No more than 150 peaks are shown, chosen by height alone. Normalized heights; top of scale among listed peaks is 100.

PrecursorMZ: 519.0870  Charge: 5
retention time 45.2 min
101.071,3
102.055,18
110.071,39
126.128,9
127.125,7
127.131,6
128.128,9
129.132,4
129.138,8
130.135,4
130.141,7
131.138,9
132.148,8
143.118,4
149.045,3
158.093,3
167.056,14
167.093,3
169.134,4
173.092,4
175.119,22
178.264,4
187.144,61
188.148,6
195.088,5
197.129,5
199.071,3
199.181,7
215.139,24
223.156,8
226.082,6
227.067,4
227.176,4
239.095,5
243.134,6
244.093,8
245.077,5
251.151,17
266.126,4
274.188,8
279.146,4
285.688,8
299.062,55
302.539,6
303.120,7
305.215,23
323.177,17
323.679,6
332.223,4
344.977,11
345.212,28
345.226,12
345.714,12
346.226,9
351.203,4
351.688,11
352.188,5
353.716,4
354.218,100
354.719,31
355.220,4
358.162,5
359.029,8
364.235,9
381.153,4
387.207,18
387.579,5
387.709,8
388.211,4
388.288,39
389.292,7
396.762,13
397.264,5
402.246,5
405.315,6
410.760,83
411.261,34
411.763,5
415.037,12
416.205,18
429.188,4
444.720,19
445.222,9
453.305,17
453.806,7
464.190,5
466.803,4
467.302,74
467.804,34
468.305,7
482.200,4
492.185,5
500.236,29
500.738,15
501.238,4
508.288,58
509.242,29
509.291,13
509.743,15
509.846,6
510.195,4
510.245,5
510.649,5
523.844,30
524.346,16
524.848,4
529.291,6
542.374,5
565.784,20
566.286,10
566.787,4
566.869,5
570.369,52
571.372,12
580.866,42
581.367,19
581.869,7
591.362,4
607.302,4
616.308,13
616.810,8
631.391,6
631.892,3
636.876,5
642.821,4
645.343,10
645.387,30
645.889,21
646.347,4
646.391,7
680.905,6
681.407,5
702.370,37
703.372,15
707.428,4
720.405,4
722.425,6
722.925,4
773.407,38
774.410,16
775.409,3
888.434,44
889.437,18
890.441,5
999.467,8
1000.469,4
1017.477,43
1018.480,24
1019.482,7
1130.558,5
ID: K[+304.2071]HHLIINEATLEDAGHYAVR (0.90); else [+304.2071]-KHHLIINEATLEDAGHYAVR (0.10)
Modified residues: a TMTpro tag on K1
Matched intensity: 84%
Cleavages seen: 18 of 19
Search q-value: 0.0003
Precursor neutral mass: 2590.399 Da
Fragment annotation (first sequence): 175.119 -> y1+; 274.188 -> y2+; 345.226 -> y3+; 508.288 -> y4+; 645.343 -> y5+; 323.177 -> y5++; 702.370 -> y6+; 351.688 -> y6++; 773.407 -> y7+; 387.207 -> y7++; 888.434 -> y8+; 444.720 -> y8++; 1017.477 -> y9+; 509.242 -> y9++; 1130.558 -> y10+; 565.784 -> y10++; 616.308 -> y11++; 570.369 -> b2+; 285.688 -> b2++; 707.428 -> b3+; 354.218 -> b3++; 410.760 -> b4++; 467.302 -> b5++; 523.844 -> b6++; 580.866 -> b7++; 387.579 -> b7+++; 645.387 -> b8++; 680.905 -> b9++; 158.093 -> y1-NH3+; 999.467 -> y9-H2O+; 500.236 -> y9-H2O++; 607.302 -> y11-H2O++; 642.821 -> y12-H2O++; 345.212 -> b3-H2O++; 402.246 -> b4-NH3++; 636.876 -> b8-NH3++; 722.425 -> b10-H2O++; 405.315 -> a1+; 542.374 -> a2+; 167.093 -> int(GH-CO); 173.092 -> int(AT); 187.144 -> int(TL-CO); 195.088 -> int(GH); 197.129 -> int(TL-H2O); 199.181 -> int(LI-CO); 215.139 -> int(TL); 223.156 -> int(HL-CO); 226.082 -> int(NE-H2O); 227.067 -> int(ED-H2O); 227.176 -> int(LI); 243.134 -> int(LE); 244.093 -> int(NE); 245.077 -> int(ED); 251.151 -> int(HL); 266.126 -> int(AGH); 358.162 -> int(LED); 364.235 -> int(HLI); 381.153 -> int(DAGH); 388.211 -> int(HHL); 429.188 -> int(AGHY); 102.055 -> immonium E; 110.071 -> immonium H; 305.215 -> whole tag; 126.128 -> tag reporter; 127.125 -> tag reporter; 127.131 -> tag reporter; 128.128 -> tag reporter; 129.132 -> tag reporter; 129.138 -> tag reporter; 130.135 -> tag reporter; 130.141 -> tag reporter; 131.138 -> tag reporter; 132.148 -> tag reporter; 188.148 -> int(TL-CO) isotope; 323.679 -> y5++ isotope; 345.714 -> b3-H2O++ isotope; 352.188 -> y6++ isotope; 354.719 -> b3++ isotope; 355.220 -> b3++ 2nd isotope; 387.709 -> y7++ isotope; 411.261 -> b4++ isotope; 411.763 -> b4++ 2nd isotope; 445.222 -> y8++ isotope; 467.804 -> b5++ isotope; 468.305 -> b5++ 2nd isotope; 500.738 -> y9-H2O++ isotope; 501.238 -> y9-H2O++ 2nd isotope; 509.291 -> y4+ isotope; 509.743 -> y9++ isotope; 510.245 -> y9++ 2nd isotope; 524.346 -> b6++ isotope; 524.848 -> b6++ 2nd isotope; 566.286 -> y10++ isotope; 566.787 -> y10++ 2nd isotope; 571.372 -> b2+ isotope; 581.367 -> b7++ isotope; 581.869 -> b7++ 2nd isotope; 616.810 -> y11++ isotope; 645.889 -> b8++ isotope; 646.347 -> y5+ isotope; 646.391 -> b8++ 2nd isotope; 681.407 -> b9++ isotope; 703.372 -> y6+ isotope; 722.925 -> b10-H2O++ isotope; 774.410 -> y7+ isotope; 775.409 -> y7+ 2nd isotope; 889.437 -> y8+ isotope; 890.441 -> y8+ 2nd isotope; 1000.469 -> y9-H2O+ isotope; 1018.480 -> y9+ isotope; 1019.482 -> y9+ 2nd isotope

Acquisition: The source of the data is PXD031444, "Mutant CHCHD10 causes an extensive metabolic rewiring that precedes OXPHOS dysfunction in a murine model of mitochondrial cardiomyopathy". Taxonomy: Mus musculus. Conditions of this sample: material: heart. The peptides result from digestion with trypsin. For these measurements the instrument was Orbitrap Fusion Lumos and fragmentation was done by HCD.